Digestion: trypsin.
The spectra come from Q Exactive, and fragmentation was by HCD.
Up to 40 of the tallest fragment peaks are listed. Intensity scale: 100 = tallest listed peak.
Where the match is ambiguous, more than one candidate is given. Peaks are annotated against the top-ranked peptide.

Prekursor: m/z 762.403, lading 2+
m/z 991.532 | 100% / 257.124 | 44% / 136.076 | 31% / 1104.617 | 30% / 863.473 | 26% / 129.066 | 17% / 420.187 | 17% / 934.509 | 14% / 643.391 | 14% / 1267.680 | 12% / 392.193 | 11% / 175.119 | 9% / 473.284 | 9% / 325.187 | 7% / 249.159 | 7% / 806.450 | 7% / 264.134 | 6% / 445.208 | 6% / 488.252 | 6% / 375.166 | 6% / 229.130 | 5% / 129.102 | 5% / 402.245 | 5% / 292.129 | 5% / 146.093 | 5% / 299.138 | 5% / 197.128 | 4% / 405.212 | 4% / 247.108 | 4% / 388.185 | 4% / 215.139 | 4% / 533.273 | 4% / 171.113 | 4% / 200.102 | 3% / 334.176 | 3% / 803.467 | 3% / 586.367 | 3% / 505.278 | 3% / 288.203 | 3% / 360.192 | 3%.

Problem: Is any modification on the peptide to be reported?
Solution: None.

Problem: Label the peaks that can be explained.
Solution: [(175.119, "y1"), (288.203, "y2"), (402.245, "y3"), (473.284, "y4"), (586.367, "y5"), (643.391, "y6"), (806.450, "y7"), (863.473, "y8"), (934.509, "y9"), (991.532, "y10"), (1104.617, "y11"), (1267.680, "y12"), (129.066, "b2"), (257.124, "b3"), (420.187, "b4"), (533.273, "b5"), (229.130, "a3"), (392.193, "a4"), (505.278, "a5"), (171.113, "internal IG"), (200.102, "internal AQ"), (264.134, "internal QY-CO"), (292.129, "internal QY"), (334.176, "internal YIG"), (405.212, "internal QYI"), (136.076, "Y immonium")]

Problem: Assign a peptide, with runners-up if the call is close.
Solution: GAQYIGAGYGIANIR (near certain)

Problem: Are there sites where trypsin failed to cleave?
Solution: Missed cleavages: none.

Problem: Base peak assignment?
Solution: The ion observed at m/z 991.532 is y10. It represents the last 10 residues (GAGYGIANIR), charge 1+.

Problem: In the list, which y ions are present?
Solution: y1, y2, y3, y4, y5, y6, y7, y8, y9, y10, y11 and y12.

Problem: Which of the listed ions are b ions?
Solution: b2, b3, b4 and b5.